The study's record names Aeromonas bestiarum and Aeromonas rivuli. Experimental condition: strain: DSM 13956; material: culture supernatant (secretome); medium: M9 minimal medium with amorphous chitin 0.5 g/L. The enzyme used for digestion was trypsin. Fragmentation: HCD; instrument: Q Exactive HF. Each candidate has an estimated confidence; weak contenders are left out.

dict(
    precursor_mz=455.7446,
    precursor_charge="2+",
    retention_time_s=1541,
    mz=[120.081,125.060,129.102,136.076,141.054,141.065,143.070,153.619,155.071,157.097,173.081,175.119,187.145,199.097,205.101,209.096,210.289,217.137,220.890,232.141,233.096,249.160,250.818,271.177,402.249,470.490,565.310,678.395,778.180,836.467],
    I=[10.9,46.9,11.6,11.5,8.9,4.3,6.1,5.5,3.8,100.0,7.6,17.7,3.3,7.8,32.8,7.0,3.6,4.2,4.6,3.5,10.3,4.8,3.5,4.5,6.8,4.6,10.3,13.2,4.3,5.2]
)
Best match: TMLYNIR, 0.95
Formula: C40H67N11O11S
Error: +0.5 ppm
Cleavages seen: 4 of 6
Ions assigned:
- immonium Y, 136.076
- y1, 175.119
- a2, 205.101
- b2, 233.096
- y2-NH3, 271.177
- y3, 402.249
- y4, 565.310
- y5, 678.395